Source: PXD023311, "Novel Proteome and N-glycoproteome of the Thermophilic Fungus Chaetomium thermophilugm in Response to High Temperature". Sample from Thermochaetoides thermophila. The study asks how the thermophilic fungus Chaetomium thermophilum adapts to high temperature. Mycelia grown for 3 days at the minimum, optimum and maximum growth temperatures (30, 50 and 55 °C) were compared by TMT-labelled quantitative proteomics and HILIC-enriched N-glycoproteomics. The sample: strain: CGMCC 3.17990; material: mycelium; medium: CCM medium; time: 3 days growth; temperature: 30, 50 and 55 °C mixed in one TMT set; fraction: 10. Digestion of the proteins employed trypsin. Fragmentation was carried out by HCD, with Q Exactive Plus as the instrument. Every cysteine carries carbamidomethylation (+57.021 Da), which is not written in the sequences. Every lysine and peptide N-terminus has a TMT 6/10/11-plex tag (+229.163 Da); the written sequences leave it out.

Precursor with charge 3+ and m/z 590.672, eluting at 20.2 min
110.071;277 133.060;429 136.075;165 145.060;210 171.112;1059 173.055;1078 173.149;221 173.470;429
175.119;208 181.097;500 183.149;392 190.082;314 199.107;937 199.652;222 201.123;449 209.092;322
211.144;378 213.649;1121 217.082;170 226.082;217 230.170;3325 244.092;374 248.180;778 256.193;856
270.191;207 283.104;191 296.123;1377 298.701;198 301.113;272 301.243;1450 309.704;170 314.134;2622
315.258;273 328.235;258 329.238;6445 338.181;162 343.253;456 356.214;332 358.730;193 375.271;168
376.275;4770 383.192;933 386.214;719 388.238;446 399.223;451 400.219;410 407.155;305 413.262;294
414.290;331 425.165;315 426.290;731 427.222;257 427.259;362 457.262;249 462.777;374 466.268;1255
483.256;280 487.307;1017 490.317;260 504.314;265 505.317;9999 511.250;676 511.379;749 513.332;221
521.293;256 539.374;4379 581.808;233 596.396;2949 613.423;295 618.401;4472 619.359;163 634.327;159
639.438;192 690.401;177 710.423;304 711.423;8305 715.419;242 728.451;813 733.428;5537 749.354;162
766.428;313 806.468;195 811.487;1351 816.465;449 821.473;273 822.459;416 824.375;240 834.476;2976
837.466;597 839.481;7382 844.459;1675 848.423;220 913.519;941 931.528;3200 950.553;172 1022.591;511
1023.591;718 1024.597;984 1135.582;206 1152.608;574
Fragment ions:
505.317  y_2
711.423  b_5
839.481  b_6
329.238  b_1
733.428  y_4
376.275  y_1
618.401  y_3
539.374  b_3
230.170  tag ion
931.528  y_6
834.476  y_5
596.396  b_4
314.134  internal PTD
301.243  a_1
296.123  internal PTD-18
811.487  a_6
466.268  y_6^2
173.055  internal GD
171.112  internal IG
487.307  y_2-18
913.519  y_6-18
199.107  internal PT
383.192  internal PIGD
511.379  a_3
426.290  b_2
511.250  internal PIGDQ
1152.608  b_9
181.097  internal PT-18
816.465  y_5-18
822.459  b_6-17
183.149  internal PI-28
211.144  internal PI
244.092  internal DQ
821.473  b_6-18
301.113  internal GDQ
521.293  y_7-18^2
457.262  y_6-18^2
715.419  y_4-18
145.060  internal GD-28
1135.582  b_9-17
217.082  internal TD
309.704  y_3^2
Shortlist:
1) VPIGDQPTDIEK	almost certain, 99%
PTMs: only the fixed ones
Elemental formula: C73[13C]8H134N16[15N]2O25
Backbone bonds with an ion: 11 of 11
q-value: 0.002
Protein match: dynamin GTPase (CTHT_0059440, G0SER5)
Location: 148-159
Neutral mass: 1768.994 Da
Peptide ends: one end was not made by the enzyme
Order not shown by the fragments: none